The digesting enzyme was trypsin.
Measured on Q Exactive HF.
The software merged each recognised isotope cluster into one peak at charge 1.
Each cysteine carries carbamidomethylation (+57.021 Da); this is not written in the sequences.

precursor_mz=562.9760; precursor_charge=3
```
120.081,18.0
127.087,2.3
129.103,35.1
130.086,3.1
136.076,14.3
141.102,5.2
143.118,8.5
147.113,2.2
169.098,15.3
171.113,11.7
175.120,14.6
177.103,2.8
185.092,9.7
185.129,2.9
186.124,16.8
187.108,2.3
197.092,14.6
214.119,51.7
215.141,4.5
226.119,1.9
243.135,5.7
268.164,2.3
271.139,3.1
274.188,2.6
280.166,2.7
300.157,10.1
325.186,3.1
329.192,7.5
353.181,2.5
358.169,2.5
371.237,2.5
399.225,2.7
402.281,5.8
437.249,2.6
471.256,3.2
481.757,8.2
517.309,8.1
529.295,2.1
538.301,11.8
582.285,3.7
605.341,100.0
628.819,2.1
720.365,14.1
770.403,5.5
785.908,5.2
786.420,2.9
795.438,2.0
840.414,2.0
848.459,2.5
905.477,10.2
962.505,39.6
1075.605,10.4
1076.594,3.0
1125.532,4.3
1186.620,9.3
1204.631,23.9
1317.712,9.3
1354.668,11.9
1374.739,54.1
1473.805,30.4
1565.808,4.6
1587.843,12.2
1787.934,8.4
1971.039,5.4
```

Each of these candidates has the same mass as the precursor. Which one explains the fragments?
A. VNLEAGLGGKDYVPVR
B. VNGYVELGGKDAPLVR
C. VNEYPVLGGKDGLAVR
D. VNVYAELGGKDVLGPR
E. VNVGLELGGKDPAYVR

Best fit: E

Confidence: 0.99
Interpreted peaks: 605.341 y5, 1374.739 y13, 214.119 b2, 962.505 y9, 1473.805 y14, 1204.631 y11, 186.124 a2, 169.098 int(PA), 175.120 y1, 197.092 b2-NH3, 136.076 imm Y, 720.365 y6, 1587.843 y15, 538.301 y10++, 171.113 int(GL), 1075.605 y10, 905.477 y8, 300.157 int(GLE), 1317.712 y12, 1186.620 y11-H2O, 143.118 int(GL-CO), 481.757 y9++, 243.135 int(LE), 141.102 int(PA-CO), 785.908 y15-NH3++, 215.141 int(LE-CO), 271.139 int(NVG), 399.225 int(VGLE), 274.188 y2, 437.249 y3, 358.169 int(GGKD), 353.181 b4-NH3, 848.459 y7, 529.295 y10-H2O++